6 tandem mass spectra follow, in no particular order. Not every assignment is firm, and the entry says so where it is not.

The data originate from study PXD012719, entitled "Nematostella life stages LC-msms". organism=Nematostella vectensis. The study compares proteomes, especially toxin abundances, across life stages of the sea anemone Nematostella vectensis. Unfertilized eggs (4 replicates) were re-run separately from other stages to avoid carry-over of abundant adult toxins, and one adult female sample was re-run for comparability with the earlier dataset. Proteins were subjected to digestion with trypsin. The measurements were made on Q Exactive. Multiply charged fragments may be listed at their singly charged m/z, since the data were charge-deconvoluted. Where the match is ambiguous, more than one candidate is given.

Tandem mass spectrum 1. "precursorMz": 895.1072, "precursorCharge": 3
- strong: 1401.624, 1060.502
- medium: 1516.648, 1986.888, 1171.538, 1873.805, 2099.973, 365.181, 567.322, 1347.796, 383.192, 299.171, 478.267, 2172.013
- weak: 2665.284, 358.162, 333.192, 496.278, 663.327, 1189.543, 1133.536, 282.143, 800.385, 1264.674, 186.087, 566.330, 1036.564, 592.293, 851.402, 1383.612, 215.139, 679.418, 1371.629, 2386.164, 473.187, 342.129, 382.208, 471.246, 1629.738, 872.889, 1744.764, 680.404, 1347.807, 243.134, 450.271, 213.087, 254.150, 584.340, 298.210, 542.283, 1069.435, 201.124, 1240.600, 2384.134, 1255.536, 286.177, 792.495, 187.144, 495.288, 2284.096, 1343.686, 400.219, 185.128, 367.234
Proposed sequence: QGLTLAILEDIDPDEPYHAC[Carbamidomethyl]VWK [secure]
Explained intensity: 78%
Marked peaks: 185.13 [int. LA], 186.09 [b2], 187.14 [int. LT-CO], 213.09 [int. DP], 215.14 [int. LT], 243.13 [int. LE], 282.14 [b3-NH3], 286.18 [int. TLA], 298.21 [int. LAI], 299.17 [b3], 333.19 [y2], 342.13 [int. PDE], 358.16 [int. LED], 382.21 [b4-H2O], 383.19 [b4-NH3], 400.22 [b4], 471.25 [int. ILED], 473.19 [int. EDID], 495.29 [b5-H2O], 496.28 [b5-NH3], 566.33 [b6-H2O], 584.34 [b6], 592.29 [y4], 663.33 [y5], 679.42 [b7-H2O], 792.50 [b8-H2O], 800.39 [y6], 872.89 [y14 2+], 1036.56 [b10-H2O], 1060.50 [y8], 1133.54 [y19-H2O 2+], 1171.54 [y9-H2O], 1189.54 [y9], 1240.60 [y21-H2O 2+], 1264.67 [b12-H2O], 1383.61 [y11-H2O], 1401.62 [y11], 1516.65 [y12], 1629.74 [y13], 1744.76 [y14], 1873.81 [y15], 1986.89 [y16], 2099.97 [y17], 2284.10 [y19]

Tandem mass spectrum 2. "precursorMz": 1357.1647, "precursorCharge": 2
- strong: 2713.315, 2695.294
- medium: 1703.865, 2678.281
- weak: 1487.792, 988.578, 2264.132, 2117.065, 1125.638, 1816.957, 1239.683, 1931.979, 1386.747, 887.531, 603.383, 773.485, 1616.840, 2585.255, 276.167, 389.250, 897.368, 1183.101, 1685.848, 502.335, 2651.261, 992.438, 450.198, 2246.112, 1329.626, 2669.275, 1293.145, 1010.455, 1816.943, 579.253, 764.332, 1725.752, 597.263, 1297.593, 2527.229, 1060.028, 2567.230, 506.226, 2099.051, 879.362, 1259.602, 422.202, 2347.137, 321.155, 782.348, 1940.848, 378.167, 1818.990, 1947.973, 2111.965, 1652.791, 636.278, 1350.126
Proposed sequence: GAGYTFGQDISETFNHTNGLTLITR [secure]
Explained intensity: 77%
Marked peaks: 276.17 [y2], 378.17 [int. ETF], 389.25 [y3], 422.20 [a5], 450.20 [b5], 502.34 [y4], 579.25 [b6-H2O], 597.26 [b6], 603.38 [y5], 636.28 [b7-H2O], 764.33 [b8-H2O], 773.49 [y7], 782.35 [b8], 879.36 [b9-H2O], 887.53 [y8], 897.37 [b9], 988.58 [y9], 992.44 [b10-H2O], 1010.46 [b10], 1125.64 [y10], 1183.10 [y21 2+], 1239.68 [y11], 1293.15 [y23 2+], 1386.75 [y12], 1487.79 [y13], 1616.84 [y14], 1685.85 [y15-H2O], 1703.87 [y15], 1725.75 [b16], 1816.96 [y16], 1931.98 [y17], 1940.85 [b18], 2099.05 [y19-H2O], 2117.07 [y19], 2246.11 [y20-H2O], 2264.13 [y20], 2567.23 [y23-H2O], 2585.26 [y23], 2713.32 [p]

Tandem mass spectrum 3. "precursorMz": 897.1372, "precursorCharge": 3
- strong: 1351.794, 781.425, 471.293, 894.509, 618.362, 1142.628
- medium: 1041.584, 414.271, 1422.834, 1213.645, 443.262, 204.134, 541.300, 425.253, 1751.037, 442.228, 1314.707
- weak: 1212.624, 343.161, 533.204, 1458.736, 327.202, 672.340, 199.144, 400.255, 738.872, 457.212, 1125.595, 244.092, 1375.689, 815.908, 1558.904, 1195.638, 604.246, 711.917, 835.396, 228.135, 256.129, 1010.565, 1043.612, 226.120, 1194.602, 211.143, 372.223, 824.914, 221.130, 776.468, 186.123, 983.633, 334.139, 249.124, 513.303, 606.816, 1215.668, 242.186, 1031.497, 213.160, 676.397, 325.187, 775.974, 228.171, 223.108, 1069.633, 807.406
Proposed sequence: VVQDVKPLMDSYTATFLYFGPLGK [secure]
Explained intensity: 60%
Marked peaks: 186.12 [y2-H2O], 199.14 [b2], 204.13 [y2], 211.14 [int. PL], 221.13 [int. TF-CO], 228.14 [int. VQ], 228.17 [int. VK], 244.09 [int. QD], 249.12 [int. TF], 325.19 [int. GPLG], 327.20 [b3], 343.16 [int. VQD], 414.27 [y4], 442.23 [b4], 457.21 [int. PLMD], 471.29 [y5], 513.30 [a5], 541.30 [b5], 606.82 [b11 2+], 618.36 [y6], 738.87 [b13 2+], 781.43 [y7], 815.91 [b15-H2O 2+], 824.91 [b15 2+], 894.51 [y8], 1010.57 [b9], 1041.58 [y9], 1125.60 [b10], 1142.63 [y10], 1195.64 [y11-H2O], 1212.62 [b11], 1314.71 [y12], 1375.69 [b12], 1458.74 [b13-H2O]

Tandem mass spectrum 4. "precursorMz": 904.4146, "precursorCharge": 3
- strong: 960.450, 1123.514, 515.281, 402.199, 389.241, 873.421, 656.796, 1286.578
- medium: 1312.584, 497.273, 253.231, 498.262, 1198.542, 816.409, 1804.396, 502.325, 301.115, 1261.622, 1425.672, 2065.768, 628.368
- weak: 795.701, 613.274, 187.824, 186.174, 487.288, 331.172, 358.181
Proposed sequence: VSLNHASTSDGENLYYSGTSSGHTAR [probable]
Explained intensity: 52%
Marked peaks: 301.12 [int. GEN], 358.18 [y7 2+], 656.80 [b13 2+], 816.41 [y8], 873.42 [y9], 960.45 [y10], 1123.51 [y11], 1198.54 [b12], 1286.58 [y12], 1312.58 [b13], 1425.67 [b14]

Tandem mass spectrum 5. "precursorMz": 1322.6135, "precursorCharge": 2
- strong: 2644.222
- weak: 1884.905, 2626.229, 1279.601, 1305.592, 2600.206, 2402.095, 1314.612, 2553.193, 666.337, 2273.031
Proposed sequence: LEEC[Carbamidomethyl]LDLLC[Carbamidomethyl]ETGRYPEAAFMAR [uncertain]
Marked peaks: 666.34 [y6], 1884.91 [y16], 2273.03 [y19], 2402.10 [y20], 2644.22 [p]

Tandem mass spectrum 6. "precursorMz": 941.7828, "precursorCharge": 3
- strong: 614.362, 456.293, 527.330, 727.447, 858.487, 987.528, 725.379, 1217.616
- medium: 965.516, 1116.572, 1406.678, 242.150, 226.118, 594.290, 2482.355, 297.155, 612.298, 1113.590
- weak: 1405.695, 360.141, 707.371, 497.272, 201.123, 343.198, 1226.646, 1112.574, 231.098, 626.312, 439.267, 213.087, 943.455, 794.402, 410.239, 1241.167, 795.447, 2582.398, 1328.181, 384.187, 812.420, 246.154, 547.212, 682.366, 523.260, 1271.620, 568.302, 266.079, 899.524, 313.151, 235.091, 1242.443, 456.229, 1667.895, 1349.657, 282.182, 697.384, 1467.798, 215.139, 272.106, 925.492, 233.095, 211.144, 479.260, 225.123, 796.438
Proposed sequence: EVSPQALSLC[Carbamidomethyl]DAFGMTEEMLSAPIAR [secure]
Explained intensity: 76%
Marked peaks: 201.12 [a2], 211.14 [int. PI], 213.09 [int. TE-H2O], 226.12 [int. PQ], 231.10 [int. TE], 233.10 [int. MT], 246.15 [y2], 282.18 [int. API], 297.16 [int. PQA], 313.15 [int. SPQ], 360.14 [int. TEE], 384.19 [int. SPQA], 410.24 [int. PQAL], 439.27 [y4-NH3], 456.29 [y4], 497.27 [int. PQALS], 527.33 [y5], 594.29 [b6-H2O], 612.30 [b6], 614.36 [y6], 697.38 [a7], 707.37 [b7-H2O], 725.38 [b7], 727.45 [y7], 794.40 [b8-H2O], 812.42 [b8], 858.49 [y8], 925.49 [b9], 987.53 [y9], 1116.57 [y10], 1217.62 [y11], 1405.70 [y13]